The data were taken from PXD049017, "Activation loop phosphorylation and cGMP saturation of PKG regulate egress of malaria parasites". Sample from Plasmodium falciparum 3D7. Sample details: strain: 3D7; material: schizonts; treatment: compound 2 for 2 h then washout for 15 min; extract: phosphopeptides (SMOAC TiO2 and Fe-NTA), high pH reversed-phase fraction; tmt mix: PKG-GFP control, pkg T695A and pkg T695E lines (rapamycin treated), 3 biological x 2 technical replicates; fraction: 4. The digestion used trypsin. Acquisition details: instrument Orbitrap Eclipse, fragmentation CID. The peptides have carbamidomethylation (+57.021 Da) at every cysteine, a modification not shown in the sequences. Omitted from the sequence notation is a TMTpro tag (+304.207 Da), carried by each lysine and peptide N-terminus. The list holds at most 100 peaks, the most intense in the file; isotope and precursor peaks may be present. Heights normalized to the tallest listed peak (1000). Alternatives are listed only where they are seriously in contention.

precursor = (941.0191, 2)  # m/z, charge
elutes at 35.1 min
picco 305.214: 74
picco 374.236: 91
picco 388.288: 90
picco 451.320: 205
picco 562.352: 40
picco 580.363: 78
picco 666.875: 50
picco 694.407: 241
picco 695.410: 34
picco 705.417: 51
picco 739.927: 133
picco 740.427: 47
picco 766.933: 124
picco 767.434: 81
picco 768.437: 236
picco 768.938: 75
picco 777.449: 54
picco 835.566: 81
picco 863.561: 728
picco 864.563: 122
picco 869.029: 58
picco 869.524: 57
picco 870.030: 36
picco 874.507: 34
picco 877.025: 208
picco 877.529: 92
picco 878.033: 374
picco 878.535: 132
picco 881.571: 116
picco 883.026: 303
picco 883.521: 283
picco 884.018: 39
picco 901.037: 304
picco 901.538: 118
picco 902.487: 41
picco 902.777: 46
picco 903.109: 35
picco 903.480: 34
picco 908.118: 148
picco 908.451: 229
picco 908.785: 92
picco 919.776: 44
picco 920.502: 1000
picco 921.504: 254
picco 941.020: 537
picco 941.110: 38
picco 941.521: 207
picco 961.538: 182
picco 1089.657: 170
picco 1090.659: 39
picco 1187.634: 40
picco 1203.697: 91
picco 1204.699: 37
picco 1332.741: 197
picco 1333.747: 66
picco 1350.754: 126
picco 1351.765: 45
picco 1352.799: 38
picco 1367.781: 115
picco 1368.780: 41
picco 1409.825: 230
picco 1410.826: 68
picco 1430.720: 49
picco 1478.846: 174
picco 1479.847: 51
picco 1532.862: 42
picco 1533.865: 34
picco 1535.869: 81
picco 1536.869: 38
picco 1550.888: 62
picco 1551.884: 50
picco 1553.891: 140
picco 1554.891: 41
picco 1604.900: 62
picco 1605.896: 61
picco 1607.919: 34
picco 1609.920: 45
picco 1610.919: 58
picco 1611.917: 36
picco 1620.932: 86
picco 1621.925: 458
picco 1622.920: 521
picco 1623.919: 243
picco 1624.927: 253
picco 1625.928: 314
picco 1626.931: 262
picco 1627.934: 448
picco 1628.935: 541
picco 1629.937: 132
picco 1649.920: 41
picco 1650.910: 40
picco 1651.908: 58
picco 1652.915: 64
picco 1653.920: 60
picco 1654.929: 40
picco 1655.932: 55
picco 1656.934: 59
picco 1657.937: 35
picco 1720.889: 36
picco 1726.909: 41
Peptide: S(ph)GKPENEK (confidence 99%)
Chemical formula: C60[13C]21H137N14[15N]6O27P
Precursor error: +0.5 ppm
Share of listed intensity explained: 35%
Cleavages seen: 6 of 7
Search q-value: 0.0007
Neutral mass: 1880.024 Da
Order not fixed by the main ion series: P4-E5
Peaks accounted for:
451.320 y1
580.363 y2
694.407 y3
920.502 y5
1352.799 y6
1409.825 y7
705.417 y7^2+
961.538 b3
1187.634 b5
1430.720 b7
562.352 y2-18
902.487 y5-18
863.561 b3-98
1089.657 b5-98
1203.697 b6-98
1332.741 b7-98
666.875 b7-98^2+
941.020 p^2+
305.214 whole tag
695.410 y3 M+1
864.563 b3-98 M+1
921.504 y5 M+1
941.521 p^2+ M+1
1090.659 b5-98 M+1
1204.699 b6-98 M+1
1333.747 b7-98 M+1
1410.826 y7 M+1